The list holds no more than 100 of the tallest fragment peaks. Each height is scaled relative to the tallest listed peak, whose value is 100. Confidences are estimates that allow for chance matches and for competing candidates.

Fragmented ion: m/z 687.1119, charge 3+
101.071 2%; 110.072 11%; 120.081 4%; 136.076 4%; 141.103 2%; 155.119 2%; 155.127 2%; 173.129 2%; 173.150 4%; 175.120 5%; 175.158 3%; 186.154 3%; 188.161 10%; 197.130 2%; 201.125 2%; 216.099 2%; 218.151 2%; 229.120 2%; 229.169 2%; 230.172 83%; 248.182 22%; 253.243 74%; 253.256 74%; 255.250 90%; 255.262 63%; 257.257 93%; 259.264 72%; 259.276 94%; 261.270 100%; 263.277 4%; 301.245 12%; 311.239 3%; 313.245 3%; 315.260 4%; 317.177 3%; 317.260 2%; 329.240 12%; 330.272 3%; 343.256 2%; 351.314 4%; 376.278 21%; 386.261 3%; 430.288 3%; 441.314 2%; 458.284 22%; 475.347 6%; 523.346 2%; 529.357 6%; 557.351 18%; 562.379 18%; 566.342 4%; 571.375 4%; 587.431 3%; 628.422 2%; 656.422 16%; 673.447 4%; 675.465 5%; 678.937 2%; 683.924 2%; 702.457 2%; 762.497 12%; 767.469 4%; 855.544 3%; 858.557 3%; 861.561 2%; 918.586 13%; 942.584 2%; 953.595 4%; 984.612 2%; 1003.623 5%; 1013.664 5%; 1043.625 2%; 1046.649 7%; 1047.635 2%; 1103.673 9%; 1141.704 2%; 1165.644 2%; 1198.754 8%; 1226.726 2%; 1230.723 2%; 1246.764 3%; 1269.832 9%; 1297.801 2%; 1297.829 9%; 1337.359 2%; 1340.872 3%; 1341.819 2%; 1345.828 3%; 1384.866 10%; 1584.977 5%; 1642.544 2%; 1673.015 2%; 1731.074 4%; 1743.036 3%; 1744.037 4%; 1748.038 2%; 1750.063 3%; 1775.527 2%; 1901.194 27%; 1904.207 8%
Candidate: (tmt)-VEVVK(tmt)QGVSISVK(tmt)
Probability: 99%
Modified residues: a TMT 6/10/11-plex tag on the N-terminus, a TMT 6/10/11-plex tag on K5 and a TMT 6/10/11-plex tag on K13; Chemical formula: C85[13C]12H170N19[15N]3O25; Theoretical neutral mass: 2058.3021 Da; Share of listed intensity explained: 25%; Backbone bonds with an ion: 12 of 12; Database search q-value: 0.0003; Species: Mytilus galloprovincialis; Measured neutral mass: 2058.314 Da
Assignments: 101.071 Q immonium | 230.172 tag ion | 301.245 a1 | 329.240 b1 | 376.278 y1 | 430.288 a2 | 458.284 b2 | 475.347 y2 | 529.357 a3 | 557.351 b3 | 562.379 y3 | 571.375 b6^2 | 656.422 b4 | 675.465 y4 | 683.924 b9-18^2 | 702.457 y9^2 | 762.497 y5 | 861.561 y6 | 918.586 y7 | 1046.649 y8 | 1198.754 b7 | 1269.832 a8 | 1297.829 b8 | 1384.866 b9 | 1584.977 b11 | 1731.074 y12

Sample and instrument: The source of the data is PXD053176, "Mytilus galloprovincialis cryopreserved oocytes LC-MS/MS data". Source organism: Mytilus galloprovincialis. The digest was prepared with trypsin. Note that the instrument was LTQ Orbitrap Elite.